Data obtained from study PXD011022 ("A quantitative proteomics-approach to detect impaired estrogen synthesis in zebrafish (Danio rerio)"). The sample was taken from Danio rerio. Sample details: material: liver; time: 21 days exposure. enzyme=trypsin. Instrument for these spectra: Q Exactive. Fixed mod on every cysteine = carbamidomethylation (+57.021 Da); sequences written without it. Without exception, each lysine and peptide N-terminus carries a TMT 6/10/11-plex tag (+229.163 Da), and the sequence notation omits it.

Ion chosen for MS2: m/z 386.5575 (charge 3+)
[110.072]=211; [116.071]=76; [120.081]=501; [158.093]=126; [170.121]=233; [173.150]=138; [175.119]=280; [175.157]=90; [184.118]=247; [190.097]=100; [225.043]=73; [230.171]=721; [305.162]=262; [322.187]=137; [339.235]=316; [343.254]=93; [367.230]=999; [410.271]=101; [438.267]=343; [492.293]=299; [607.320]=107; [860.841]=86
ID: HALDGLFR (very high)
Mods: only the fixed ones | Molecular formula: C50[13C]4H85N14[15N]O13 | Precursor mass error: -4.2 ppm | Share of listed intensity explained: 84% | Protein's organism: Danio rerio | Order not shown by the fragments: G5-L6
Labelled peaks: 175.119 = y1; 322.187 = y2; 492.293 = y4; 607.320 = y5; 367.230 = b1; 184.118 = b1^2+; 438.267 = b2; 158.093 = y1-17; 305.162 = y2-17; 339.235 = a1; 410.271 = a2; 110.072 = Imm-H; 120.081 = Imm-F; 230.171 = tag ion